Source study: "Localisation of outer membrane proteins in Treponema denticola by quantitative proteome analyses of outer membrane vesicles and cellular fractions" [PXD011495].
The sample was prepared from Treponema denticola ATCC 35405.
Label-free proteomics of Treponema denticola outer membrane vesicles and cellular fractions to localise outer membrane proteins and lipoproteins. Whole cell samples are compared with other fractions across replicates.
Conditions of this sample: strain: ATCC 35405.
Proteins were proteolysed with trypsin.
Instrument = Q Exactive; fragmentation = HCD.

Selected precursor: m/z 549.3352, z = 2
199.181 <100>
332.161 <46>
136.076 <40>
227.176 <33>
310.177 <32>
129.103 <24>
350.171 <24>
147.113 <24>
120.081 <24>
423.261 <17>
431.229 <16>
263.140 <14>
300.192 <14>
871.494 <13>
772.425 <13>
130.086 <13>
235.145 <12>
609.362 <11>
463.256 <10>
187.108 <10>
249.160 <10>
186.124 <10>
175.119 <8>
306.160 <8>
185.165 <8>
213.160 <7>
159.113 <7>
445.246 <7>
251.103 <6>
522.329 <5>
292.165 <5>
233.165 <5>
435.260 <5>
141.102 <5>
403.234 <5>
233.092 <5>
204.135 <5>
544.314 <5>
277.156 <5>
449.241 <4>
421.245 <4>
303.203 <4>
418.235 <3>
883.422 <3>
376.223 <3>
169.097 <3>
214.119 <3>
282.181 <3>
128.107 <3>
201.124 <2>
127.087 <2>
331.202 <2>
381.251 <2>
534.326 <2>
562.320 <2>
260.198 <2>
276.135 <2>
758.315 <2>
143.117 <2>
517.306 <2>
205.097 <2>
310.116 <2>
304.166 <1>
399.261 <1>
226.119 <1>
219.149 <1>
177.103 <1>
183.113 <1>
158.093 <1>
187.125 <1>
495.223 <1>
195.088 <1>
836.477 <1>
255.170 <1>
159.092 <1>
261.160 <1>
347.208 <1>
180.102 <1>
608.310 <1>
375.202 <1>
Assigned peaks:
- y1+, 147.113
- y2+, 310.177
- y3+, 423.261
- y4+, 522.329
- y5+, 609.362
- y6+, 772.425
- y7+, 871.494
- b2+, 227.176
- y1-H2O+, 129.103
- y1-NH3+, 130.086
- y2-H2O+, 292.165
- a2+, 199.181
- SV-CO internal, 159.113
- SV-H2O internal, 169.097
- IV-CO internal, 185.165
- SV internal, 187.108
- IV internal, 213.160
- YS-H2O internal, 233.092
- VY-CO internal, 235.145
- LY-CO internal, 249.160
- YS internal, 251.103
- VY internal, 263.140
- LY internal, 277.156
- SVL-H2O internal, 282.181
- SVL internal, 300.192
- VYS-H2O internal, 332.161
- VYS internal, 350.171
- IVY internal, 376.223
- VYSV internal, 449.241
- IVYS internal, 463.256
- immonium Y, 136.076
Match: LIVYSVLYK (99%)
PTMs: none; Error: +2.4 ppm; Matched intensity: 76%; Cleavages seen: 7 of 8; Protein match: Uncharacterized protein (TDE_1128, Q73NM4); Residues: 89-97; Measured neutral mass: 1096.656 Da; Residues the ladder does not order: none